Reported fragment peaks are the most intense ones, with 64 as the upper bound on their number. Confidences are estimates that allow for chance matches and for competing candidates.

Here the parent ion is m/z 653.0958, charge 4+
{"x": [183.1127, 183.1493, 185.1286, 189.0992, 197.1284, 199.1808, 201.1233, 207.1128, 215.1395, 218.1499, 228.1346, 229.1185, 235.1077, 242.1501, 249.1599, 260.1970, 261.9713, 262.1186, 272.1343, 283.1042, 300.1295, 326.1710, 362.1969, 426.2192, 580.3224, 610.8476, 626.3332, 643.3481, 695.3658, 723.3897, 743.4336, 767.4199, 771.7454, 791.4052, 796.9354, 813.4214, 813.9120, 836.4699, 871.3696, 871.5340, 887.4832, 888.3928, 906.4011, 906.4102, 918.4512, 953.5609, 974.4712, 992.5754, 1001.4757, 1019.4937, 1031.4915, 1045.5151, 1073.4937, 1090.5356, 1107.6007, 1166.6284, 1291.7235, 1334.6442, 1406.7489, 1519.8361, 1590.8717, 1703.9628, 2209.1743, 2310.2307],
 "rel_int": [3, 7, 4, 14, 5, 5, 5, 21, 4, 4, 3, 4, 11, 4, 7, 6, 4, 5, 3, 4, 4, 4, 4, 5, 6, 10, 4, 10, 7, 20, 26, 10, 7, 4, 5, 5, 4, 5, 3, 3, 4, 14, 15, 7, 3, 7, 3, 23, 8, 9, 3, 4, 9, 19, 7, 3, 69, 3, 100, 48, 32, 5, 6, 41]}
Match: (cam)-NQTDRFSLAIDAIDRIPSLHNR
Est. probability: 90%
Molecular formula: C111H181N37O36
Calculated monoisotopic mass: 2608.3470 Da
Precursor error: +2.7 ppm
Intensity explained: 73%
Cleavages seen: 15 of 21
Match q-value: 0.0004
Protein's organism: Verticillium dahliae
Measured neutral mass: 2608.354 Da
Interpreted peaks:
183.11 internal-SL-H2O
185.13 internal-LA
201.12 internal-SL
207.11 internal-FS-CO
229.12 internal-ID
235.11 internal-FS
272.13 a2
283.10 b2-NH3
300.13 b2
362.20 y6^2
426.22 y3
610.85 y10^2
626.33 y5
695.37 y12-NH3^2
723.39 y6
813.42 y21^3
836.47 y7
887.48 y16-NH3^2
888.39 b7-H2O
906.41 b7
992.58 y8
1001.48 b8-H2O
1019.49 b8
1073.49 b9-NH3
1090.54 b9
1107.60 y9
1291.72 y11
1406.75 y12
1519.84 y13
1590.87 y14
1703.96 y15
2209.17 y19
2310.23 y20

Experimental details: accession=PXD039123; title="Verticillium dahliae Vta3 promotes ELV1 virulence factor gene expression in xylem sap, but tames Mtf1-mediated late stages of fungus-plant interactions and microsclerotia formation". The sample was prepared from Verticillium dahliae JR2. Recorded for this sample: strain: JR2; material: mycelium; medium: potato dextrose medium; time: 5 days growth; extract: GFP-Trap pull-down eluate. Digestion protease: trypsin. Mass spectrometer used: Q Exactive HF. Fragment m/z values are singly charged equivalents where a charge could be assigned, and as recorded otherwise.